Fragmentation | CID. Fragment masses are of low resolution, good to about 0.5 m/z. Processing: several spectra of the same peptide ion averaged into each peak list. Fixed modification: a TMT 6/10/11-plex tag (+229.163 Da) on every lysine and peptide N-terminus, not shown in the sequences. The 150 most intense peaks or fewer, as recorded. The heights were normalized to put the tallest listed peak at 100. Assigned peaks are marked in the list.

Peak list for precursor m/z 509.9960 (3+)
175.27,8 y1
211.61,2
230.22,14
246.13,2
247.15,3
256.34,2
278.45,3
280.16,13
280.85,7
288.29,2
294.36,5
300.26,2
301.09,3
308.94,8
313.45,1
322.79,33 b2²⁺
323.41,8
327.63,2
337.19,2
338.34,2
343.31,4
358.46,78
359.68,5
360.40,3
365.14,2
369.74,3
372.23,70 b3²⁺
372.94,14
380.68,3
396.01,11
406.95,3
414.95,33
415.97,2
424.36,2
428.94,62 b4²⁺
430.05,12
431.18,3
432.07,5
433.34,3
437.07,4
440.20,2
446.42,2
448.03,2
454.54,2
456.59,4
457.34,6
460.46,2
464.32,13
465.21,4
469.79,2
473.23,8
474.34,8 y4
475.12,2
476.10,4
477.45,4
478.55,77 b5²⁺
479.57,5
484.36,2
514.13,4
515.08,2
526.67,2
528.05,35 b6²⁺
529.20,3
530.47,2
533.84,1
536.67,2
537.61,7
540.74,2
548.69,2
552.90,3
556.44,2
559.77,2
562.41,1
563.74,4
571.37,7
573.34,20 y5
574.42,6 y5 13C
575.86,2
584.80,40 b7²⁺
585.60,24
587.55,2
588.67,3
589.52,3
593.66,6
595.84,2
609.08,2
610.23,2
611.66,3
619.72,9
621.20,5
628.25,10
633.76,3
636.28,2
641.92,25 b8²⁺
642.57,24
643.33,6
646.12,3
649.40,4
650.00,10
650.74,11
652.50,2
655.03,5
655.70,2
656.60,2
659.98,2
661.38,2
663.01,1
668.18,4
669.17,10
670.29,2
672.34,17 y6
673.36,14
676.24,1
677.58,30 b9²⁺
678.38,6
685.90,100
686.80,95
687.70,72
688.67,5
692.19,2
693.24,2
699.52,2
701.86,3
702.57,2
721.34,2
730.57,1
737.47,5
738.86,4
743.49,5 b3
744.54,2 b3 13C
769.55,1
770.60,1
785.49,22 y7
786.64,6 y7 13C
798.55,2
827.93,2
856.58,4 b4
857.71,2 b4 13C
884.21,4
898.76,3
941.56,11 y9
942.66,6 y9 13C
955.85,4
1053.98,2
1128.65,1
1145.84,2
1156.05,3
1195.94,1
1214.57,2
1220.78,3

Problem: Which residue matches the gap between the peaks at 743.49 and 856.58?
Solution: The peaks are 113.09 apart, matching leucine or isoleucine (L/I) with residue mass 113.08.

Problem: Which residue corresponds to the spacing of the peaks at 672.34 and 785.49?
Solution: gap=113.15; residue=leucine or isoleucine (L/I); residue mass=113.08

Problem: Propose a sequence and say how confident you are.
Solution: KGVIVVNNAR
Match confidence: 0.99

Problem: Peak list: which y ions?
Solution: y1, y4, y5, y6, y7 and y9.

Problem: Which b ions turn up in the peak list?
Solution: b2, b3, b4, b5, b6, b7, b8 and b9.

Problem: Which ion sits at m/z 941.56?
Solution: m/z 941.56 = y9; the last 9 residues (GVIVVNNAR), charge 1+.